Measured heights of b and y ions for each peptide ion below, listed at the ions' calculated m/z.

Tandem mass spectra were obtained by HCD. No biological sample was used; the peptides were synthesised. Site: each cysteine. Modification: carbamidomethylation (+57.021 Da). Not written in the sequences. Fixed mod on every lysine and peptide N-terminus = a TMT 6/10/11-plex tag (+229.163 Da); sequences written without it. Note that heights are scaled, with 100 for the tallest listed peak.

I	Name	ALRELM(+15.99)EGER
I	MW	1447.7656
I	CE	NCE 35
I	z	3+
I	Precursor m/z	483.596
m/z (Th)	RelativeIntensity	label
175.119	100	y1+
181.095	1	y3++
285.700	29	b3++
301.207	16	b1+
319.134	2	y5++
350.221	23	b4++
361.183	52	y3+
375.676	4	y6++
406.763	11	b5++
414.291	24	b2+
480.281	13	b6++
490.226	46	y4+
544.802	15	b7++
574.790	2	y9++
637.261	9	y5+
637.834	30	b9++
$$$$

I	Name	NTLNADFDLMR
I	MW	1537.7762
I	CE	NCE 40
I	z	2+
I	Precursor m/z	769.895
m/z (Th)	RelativeIntensity	label
175.119	80	y1+
306.159	8	y2+
344.213	34	b1+
419.243	100	y3+
445.261	35	b2+
534.270	7	y4+
558.345	21	b3+
672.388	25	b4+
681.339	52	y5+
743.425	8	b5+
796.366	5	y6+
858.452	31	b6+
867.403	8	y7+
981.446	6	y8+
1094.530	7	y9+
1120.547	21	b8+
1195.578	3	y10+
1233.631	2	b9+
1364.672	3	b10+
$$$$

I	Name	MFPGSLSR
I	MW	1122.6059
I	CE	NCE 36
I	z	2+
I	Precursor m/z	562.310
m/z (Th)	RelativeIntensity	label
175.119	100	y1+
262.151	7	y2+
308.674	3	y6++
361.211	64	b1+
375.235	3	y3+
462.267	3	y4+
508.279	61	b2+
519.289	8	y5+
616.341	55	y6+
662.353	24	b4+
749.385	60	b5+
763.410	48	y7+
862.469	19	b6+
949.501	24	b7+
$$$$

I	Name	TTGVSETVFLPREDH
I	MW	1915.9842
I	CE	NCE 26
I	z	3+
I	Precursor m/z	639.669
m/z (Th)	RelativeIntensity	label
156.077	22	y1+
271.104	7	y2+
327.154	15	y5++
383.696	11	y6++
432.266	2	b2+
457.230	31	y7++
489.287	9	b3+
506.764	13	y8++
556.247	3	y4+
557.288	11	y9++
588.355	41	b4+
621.809	2	y10++
653.300	100	y5+
665.325	3	y11++
675.387	20	b5+
766.384	36	y6+
804.430	34	b6+
823.951	8	b13++
881.465	32	b14++
905.478	38	b7+
913.453	85	y7+
1004.546	25	b8+
1012.521	12	y8+
1113.569	6	y9+
1151.615	10	b9+
1264.699	2	b10+
$$$$

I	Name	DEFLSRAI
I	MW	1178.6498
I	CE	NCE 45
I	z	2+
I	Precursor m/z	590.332
m/z (Th)	RelativeIntensity	label
132.102	19	y1+
203.139	13	y2+
345.197	49	b1+
359.240	7	y3+
474.240	86	b2+
489.266	20	b6++
524.785	5	b7++
559.356	7	y5+
621.308	100	b3+
706.425	32	y6+
734.392	38	b4+
821.424	18	b5+
835.467	34	y7+
$$$$

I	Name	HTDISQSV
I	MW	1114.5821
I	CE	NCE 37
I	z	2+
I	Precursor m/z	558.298
m/z (Th)	RelativeIntensity	label
118.086	11	y1+
205.118	24	y2+
333.177	2	y3+
348.698	18	b4++
367.229	15	b1+
392.214	16	b5++
456.243	4	b6++
468.277	8	b2+
499.759	3	b7++
583.304	100	b3+
696.388	32	b4+
783.420	24	b5+
911.478	8	b6+
$$$$

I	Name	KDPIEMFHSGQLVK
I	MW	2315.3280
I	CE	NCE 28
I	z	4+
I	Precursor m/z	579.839
m/z (Th)	RelativeIntensity	label
294.218	1	b1++
351.731	100	b2++
376.276	84	y1+
430.774	4	y6++
456.800	1	b4++
475.344	24	y2+
486.272	11	b8+++
499.303	46	y7++
515.283	13	b9+++
521.321	5	b5++
572.837	1	y8++
576.976	32	b11+++
577.310	29	y13+++
586.841	7	b6++
588.428	13	y3+
614.671	15	b12+++
638.358	2	y9++
647.694	4	b13+++
660.375	13	b7++
716.487	2	y4+
728.905	5	b8++
773.508	5	y5+
807.947	16	y12++
860.540	4	y6+
997.599	2	y7+
$$$$

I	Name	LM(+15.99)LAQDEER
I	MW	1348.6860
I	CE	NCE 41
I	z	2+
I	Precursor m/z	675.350
m/z (Th)	RelativeIntensity	label
175.119	94	y1+
304.162	100	y2+
343.254	60	b1+
433.204	94	y3+
490.290	19	b2+
548.231	10	y4+
603.374	11	b3+
674.411	7	b4+
676.290	10	y5+
747.327	26	y6+
860.411	29	y7+
1046.539	3	b7+
$$$$

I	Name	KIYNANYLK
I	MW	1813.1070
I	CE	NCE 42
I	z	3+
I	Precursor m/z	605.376
m/z (Th)	RelativeIntensity	label
294.218	73	b1++
350.760	50	b2++
376.276	100	y1+
432.291	38	b3++
489.313	52	b4++
524.831	30	b5++
581.853	53	b6++
587.428	21	b1+
652.423	20	y3+
663.385	10	b7++
700.512	7	b2+
719.927	1	b8++
766.466	13	y4+
837.503	9	y5+
863.576	4	b3+
951.546	7	y6+
977.618	8	b4+
1048.656	3	b5+
1114.609	4	y7+
1162.698	7	b6+
1227.693	2	y8+
$$$$

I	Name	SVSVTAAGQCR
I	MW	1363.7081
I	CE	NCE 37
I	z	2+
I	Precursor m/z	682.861
m/z (Th)	RelativeIntensity	label
175.119	61	y1+
317.202	100	b1+
335.150	14	y2+
416.271	55	b2+
463.208	4	y3+
503.303	70	b3+
520.230	19	y4+
591.267	22	y5+
602.371	54	b4+
662.304	29	y6+
703.419	63	b5+
763.352	55	y7+
774.456	63	b6+
845.493	48	b7+
862.420	29	y8+
902.514	30	b8+
949.452	83	y9+
1030.573	21	b9+
1048.520	48	y10+
$$$$